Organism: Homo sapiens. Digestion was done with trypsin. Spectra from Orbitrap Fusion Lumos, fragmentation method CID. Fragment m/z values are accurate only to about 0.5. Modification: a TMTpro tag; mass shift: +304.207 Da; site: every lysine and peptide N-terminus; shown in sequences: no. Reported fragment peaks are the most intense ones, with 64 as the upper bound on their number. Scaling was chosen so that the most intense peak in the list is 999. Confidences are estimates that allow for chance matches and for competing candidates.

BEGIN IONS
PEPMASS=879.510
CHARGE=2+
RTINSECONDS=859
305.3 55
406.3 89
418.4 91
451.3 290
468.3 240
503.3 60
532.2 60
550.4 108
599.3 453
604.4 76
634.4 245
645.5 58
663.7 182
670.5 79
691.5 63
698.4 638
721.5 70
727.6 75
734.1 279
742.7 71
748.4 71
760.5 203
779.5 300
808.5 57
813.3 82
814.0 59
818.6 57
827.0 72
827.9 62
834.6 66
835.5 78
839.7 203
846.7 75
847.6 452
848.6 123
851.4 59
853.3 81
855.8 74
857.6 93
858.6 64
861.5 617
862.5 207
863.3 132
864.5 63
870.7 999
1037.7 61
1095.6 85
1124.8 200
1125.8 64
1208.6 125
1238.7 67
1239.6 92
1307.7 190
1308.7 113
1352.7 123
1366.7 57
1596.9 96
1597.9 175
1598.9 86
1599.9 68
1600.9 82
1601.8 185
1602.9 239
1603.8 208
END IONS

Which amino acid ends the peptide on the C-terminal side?
Lysine, written K.

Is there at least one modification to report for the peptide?
No.

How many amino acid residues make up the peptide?
11 residues in total.

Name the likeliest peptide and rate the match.
TLDSGTSEIVK
ID confidence: 0.99

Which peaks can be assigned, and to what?
451.3,y1
550.4,y2
1037.7,y7
1124.8,y8
1239.6,y9
1352.7,y10
406.3,b1
634.4,b3
721.5,b4
1095.6,b8
1208.6,b9
1307.7,b10
645.5,y3-H2O
760.5,b5-H2O
851.4,a6
861.5,b6-H2O or y5-H2O
870.7,precursor-H2O^2+
1125.8,y8 13C
1308.7,b10 13C